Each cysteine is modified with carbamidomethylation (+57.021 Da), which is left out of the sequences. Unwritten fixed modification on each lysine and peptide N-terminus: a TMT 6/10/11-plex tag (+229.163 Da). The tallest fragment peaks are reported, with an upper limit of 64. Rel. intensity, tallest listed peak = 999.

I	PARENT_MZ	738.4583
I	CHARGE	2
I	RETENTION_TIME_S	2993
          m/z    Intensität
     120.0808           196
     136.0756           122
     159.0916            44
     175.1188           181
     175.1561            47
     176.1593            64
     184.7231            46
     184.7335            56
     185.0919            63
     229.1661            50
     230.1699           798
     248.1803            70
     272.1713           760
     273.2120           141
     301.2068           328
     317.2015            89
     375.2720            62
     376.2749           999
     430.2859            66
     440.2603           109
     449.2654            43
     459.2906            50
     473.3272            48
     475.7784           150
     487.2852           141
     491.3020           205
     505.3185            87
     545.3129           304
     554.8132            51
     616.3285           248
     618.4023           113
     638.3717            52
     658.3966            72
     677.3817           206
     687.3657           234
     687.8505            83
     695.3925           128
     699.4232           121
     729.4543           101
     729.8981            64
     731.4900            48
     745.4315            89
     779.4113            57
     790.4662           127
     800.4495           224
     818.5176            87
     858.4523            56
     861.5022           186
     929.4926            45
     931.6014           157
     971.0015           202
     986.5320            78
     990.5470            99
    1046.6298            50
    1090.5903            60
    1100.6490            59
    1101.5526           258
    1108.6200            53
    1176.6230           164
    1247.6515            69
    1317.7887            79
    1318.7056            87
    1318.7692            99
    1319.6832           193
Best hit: SLDLSILEK
ID confidence: very strong, 99%
PTMs: only the fixed ones; Precursor error: +0.5 ppm; Intensity explained: 33%; Bond coverage: 8 of 8; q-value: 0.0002
Peaks accounted for: 376.2749: y1 | 230.1699: tag ion | 545.3129: b3 | 931.6014: y6 | 618.4023: y3 | 729.4543: parent-H2O++ | 745.4315: b5 | 317.2015: b1 | 505.3185: y2 | 818.5176: y5 | 658.3966: b4 | 430.2859: b2 | 1100.6490: b8 | 1046.6298: y7 | 731.4900: y4
Further peaks fit a co-eluting peptide: AWEALWDK, 2+, precursor 738.92. Ions: 487.2852: b2 | 491.3020: y2 | 616.3285: b3 | 677.3817: y3 | 687.3657: b4 | 790.4662: y4 | 800.4495: b5 | 861.5022: y5 | 986.5320: b6 | 990.5470: y6 | 1101.5526: b7 | 1176.6230: y7

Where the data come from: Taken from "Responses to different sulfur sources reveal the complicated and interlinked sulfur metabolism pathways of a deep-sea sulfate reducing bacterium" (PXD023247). Sample: Oceanidesulfovibrio marinus. Recorded for this sample: run type: fraction series; strain: CS1; material: cells. The enzyme used for digestion was trypsin. The instrument in this experiment was Q Exactive Plus; ions were fragmented by HCD.